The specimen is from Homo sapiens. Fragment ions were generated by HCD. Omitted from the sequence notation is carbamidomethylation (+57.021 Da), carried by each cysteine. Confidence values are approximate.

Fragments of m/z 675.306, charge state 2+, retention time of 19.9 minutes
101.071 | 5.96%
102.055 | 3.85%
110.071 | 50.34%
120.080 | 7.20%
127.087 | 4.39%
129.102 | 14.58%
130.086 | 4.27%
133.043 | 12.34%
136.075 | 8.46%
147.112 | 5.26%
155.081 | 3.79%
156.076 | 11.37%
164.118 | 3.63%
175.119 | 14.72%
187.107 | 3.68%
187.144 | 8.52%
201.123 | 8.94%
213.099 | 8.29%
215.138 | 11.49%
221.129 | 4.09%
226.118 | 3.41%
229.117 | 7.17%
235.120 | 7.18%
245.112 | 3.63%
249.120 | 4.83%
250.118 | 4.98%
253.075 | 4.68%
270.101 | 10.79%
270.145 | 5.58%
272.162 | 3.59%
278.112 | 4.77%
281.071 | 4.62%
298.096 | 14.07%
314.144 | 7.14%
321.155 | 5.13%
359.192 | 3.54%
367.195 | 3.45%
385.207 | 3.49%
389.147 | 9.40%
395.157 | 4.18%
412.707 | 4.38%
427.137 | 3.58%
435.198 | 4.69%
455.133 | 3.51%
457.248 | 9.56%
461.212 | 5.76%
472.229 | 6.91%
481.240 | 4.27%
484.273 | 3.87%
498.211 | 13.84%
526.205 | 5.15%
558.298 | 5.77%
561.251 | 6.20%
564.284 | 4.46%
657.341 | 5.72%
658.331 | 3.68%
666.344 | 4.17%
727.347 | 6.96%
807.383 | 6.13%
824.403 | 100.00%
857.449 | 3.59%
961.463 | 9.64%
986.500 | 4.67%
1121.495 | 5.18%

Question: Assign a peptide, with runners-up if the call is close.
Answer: VECHPYFNQR
Estimated confidence: very high, 99%

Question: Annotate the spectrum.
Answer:
101.071,immonium Q
102.055,immonium E
110.071,immonium H
120.080,immonium F
133.043,immonium C(cam)
136.075,immonium Y
175.119,y_1
201.123,a_2
229.117,b_2
235.120,HP internal
270.101,CH-CO internal
298.096,CH internal
389.147,b_3
412.707,y_6²⁺
427.137,ECH internal
481.240,y_7²⁺
498.211,a_4
526.205,b_4
561.251,y_8²⁺
564.284,y_4
727.347,y_5
807.383,y_6-NH3
824.403,y_6
961.463,y_7
1121.495,y_8

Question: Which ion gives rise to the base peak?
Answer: The signal at m/z 824.403 is annotated y_6: the last 6 residues (PYFNQR), charge 1+.

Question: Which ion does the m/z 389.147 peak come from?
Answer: The ion b_3 gives the peak at m/z 389.147; it corresponds to the first 3 residues (VEC), charge 1+.